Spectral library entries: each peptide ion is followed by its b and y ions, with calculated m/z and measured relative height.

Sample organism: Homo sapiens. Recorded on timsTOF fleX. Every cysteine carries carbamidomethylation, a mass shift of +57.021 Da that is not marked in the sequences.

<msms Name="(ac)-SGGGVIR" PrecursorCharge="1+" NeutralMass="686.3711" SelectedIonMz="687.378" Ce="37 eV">
<Mz>244.093 301.114 400.183 288.203 387.271 513.267</Mz>
<h>100 54 51 50 40 26</h>
<annotation>"b3" "b4" "b5" "y2" "y3" "b6"</annotation>
</msms>

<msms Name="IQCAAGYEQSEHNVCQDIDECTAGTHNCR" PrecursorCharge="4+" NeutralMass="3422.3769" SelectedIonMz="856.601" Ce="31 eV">
<Mz>794.346 764.340 473.218 544.255 717.298 402.181 1076.436 916.405 815.358 586.251 601.276 744.321</Mz>
<h>100 68 63 58 49 48 48 34 32 23 9 9</h>
<annotation>"b14^2+" "b7" "b4" "b5" "y12^2+" "b3" "y9" "y8" "y7" "y4" "b6" "y6"</annotation>
</msms>

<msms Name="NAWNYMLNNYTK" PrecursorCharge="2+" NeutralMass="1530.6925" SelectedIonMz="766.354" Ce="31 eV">
<Mz>1046.498 639.310 372.167 649.273 883.434 486.210 752.394 893.397 1284.547 1160.541 780.313 1346.620</Mz>
<h>100 91 87 84 68 64 59 56 53 43 38 31</h>
<annotation>"y8" "y5" "b3" "b5" "y7" "b4" "y6" "b7" "b10" "y9" "b6" "y10"</annotation>
</msms>

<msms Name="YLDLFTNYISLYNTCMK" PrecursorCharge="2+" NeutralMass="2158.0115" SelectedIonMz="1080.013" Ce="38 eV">
<Mz>816.338 652.334 505.266 1016.454 1143.572 867.425 1129.538 1030.488 653.275 929.422 1507.692 1406.644</Mz>
<h>100 74 59 49 42 40 35 32 24 24 22 17</h>
<annotation>"y6" "b5" "b4" "y8" "b9" "b7" "y9" "b8" "y5" "y7" "y12" "y11"</annotation>
</msms>

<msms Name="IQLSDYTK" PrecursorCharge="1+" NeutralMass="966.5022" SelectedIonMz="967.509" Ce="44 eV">
<Mz>355.234 613.283 854.425 557.293 442.266 720.356 821.404 726.367</Mz>
<h>100 87 87 81 79 61 46 30</h>
<annotation>"b3" "y5" "y7" "b5" "b4" "b6" "b7" "y6"</annotation>
</msms>

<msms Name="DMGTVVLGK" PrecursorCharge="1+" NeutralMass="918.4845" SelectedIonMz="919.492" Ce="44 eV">
<Mz>603.281 504.212 673.424 317.218 405.144 515.355 773.386</Mz>
<h>100 54 39 38 31 24 19</h>
<annotation>"b6" "b5" "y7" "y3" "b4" "y5" "b8"</annotation>
</msms>

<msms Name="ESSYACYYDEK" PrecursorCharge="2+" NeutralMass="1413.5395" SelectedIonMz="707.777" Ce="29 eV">
<Mz>276.155 877.340 1198.472 538.214 554.246 948.377 467.177</Mz>
<h>100 100 91 85 68 57 51</h>
<annotation>"y2" "y6" "y9" "b5" "y4" "y7" "b4"</annotation>
</msms>

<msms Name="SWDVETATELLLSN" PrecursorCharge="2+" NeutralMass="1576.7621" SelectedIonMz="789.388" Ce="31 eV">
<Mz>274.119 488.214 559.345 688.388 333.177 789.435 389.146 718.304 446.261 1090.563 961.520 860.472 1019.432 1132.516 1245.600 789.341 1304.658 1358.684 890.389 617.257</Mz>
<h>100 92 90 89 86 77 76 67 64 63 61 60 48 48 48 47 43 37 28 11</h>
<annotation>"b2" "b4" "y5" "y6" "y3" "y7" "b3" "b6" "y4" "y10" "y9" "y8" "b9" "b10" "b11" "b7" "y12" "b12" "b8" "b5"</annotation>
</msms>

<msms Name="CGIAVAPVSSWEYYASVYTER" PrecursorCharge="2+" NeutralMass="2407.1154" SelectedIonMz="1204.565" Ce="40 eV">
<Mz>402.181 754.373 988.473 501.249 572.286 667.341 568.273</Mz>
<h>100 75 74 62 45 11 10</h>
<annotation>"b4" "y6" "y8" "b5" "b6" "y5" "y4"</annotation>
</msms>

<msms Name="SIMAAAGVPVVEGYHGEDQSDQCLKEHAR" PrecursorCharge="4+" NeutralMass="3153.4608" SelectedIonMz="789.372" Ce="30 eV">
<Mz>201.123 1227.559 701.365 545.275 474.238 602.297</Mz>
<h>100 76 71 54 27 27</h>
<annotation>"b2" "y21^2+" "b8" "b6" "b5" "b7"</annotation>
</msms>